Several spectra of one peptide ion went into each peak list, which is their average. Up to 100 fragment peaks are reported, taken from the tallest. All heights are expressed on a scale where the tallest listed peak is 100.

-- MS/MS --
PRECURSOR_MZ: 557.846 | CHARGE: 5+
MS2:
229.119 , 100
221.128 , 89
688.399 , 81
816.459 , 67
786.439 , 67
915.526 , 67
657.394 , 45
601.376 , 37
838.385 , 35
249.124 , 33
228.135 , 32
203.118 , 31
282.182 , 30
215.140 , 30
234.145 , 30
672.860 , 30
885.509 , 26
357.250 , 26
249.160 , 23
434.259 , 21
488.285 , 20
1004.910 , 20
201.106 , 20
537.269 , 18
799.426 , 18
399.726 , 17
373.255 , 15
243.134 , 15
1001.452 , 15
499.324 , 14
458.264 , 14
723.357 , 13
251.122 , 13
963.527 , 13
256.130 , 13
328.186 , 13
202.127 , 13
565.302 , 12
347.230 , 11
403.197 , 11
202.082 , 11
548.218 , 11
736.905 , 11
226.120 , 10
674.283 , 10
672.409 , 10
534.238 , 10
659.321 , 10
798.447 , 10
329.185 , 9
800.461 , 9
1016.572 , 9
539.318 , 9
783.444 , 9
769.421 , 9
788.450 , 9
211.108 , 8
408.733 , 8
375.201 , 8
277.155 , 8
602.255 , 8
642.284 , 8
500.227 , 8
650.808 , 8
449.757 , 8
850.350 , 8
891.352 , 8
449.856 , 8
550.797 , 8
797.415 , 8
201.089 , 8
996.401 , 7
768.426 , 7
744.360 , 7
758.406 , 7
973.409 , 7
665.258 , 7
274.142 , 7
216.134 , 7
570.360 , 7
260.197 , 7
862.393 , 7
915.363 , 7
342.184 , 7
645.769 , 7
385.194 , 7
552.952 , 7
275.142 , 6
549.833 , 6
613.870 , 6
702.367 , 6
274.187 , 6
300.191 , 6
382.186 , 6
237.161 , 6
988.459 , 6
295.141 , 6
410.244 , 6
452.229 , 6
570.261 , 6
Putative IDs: {"TATFMPKPMFGDNGSGM(ox)HC(cam)HMSLSK": "90%"}
Modified residues: oxidation on M17 and carbamidomethylation on C19 | Theoretical neutral mass: 2784.1951 Da | Matched intensity: 13% | Cleavages seen: 12 of 24 | Source protein: Glutamine synthetase (glnA, P0A9C5) | Location: 253-277 | Species: Escherichia coli | Residues whose order the peaks leave open: T1-T3, F4-K7, P8-N13, G16-M17, S24-K25
Marked peaks: y(2)-H2O at 216.134, y(2) at 234.145, b(3)-H2O at 256.130, b(3) at 274.142, y(3) at 347.230, b(4)-H2O at 403.197, y(4) at 434.259, y(12)+++ at 449.856, y(8)++ at 500.227, b(5)-H2O at 534.238, y(5) at 565.302, y(10)-CH4SO++ at 570.261, y(10)++ at 602.255, y(12)-CH4SO++ at 642.284, y(11)++ at 645.769, y(12)++ at 674.283, y(6) at 702.367, y(7) at 862.393, b(9)-NH3 at 988.459, y(18)-NH3++ at 996.401, y(18)++ at 1004.910

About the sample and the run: Source organism: Escherichia coli. Fragmentation type: HCD.